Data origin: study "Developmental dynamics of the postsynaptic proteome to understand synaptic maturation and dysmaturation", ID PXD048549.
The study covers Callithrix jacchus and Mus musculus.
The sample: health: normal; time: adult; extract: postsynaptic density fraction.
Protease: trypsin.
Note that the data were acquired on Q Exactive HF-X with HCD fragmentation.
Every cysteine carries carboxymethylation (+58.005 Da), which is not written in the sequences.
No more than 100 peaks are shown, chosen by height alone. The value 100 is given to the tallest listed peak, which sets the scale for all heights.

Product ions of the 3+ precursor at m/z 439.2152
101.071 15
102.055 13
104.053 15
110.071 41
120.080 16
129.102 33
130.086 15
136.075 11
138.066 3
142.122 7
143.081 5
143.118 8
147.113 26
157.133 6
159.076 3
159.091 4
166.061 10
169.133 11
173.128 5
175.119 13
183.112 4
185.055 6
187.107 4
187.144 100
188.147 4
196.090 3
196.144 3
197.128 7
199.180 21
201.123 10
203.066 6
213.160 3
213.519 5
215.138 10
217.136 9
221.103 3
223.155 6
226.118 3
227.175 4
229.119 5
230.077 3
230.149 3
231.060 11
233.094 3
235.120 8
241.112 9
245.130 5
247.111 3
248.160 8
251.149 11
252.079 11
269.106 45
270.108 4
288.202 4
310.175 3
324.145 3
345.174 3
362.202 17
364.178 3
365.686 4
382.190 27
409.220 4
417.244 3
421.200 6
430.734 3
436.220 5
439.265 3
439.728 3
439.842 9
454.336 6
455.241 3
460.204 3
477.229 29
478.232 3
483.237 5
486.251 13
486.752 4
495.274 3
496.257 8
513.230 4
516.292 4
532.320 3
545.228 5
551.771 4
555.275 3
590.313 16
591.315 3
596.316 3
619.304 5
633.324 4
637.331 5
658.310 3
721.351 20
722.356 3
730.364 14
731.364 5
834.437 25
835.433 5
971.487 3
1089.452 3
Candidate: LLDDEPHWYK
Certainty: 0.85
Mods: none; Error: -0.5 ppm; Backbone bonds with an ion: 5 of 9; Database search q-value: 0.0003; Observed mass: 1314.624 Da; Peptide ends: one end was not made by the enzyme
Labelled peaks: Imm-H (110.071), y1-H2O (129.102), y1 (147.113), a2 (199.180), y1-NH3 (130.086), y5 (730.364), Imm-E (102.055), Imm-Y (136.075), y3 (496.257), y6-H2O(2+) (421.200), y5 13C (731.364), y8(2+) (545.228), y5(2+) (365.686), Imm-W (159.091), b2 (227.175), y2 (310.175), y8 (1089.452)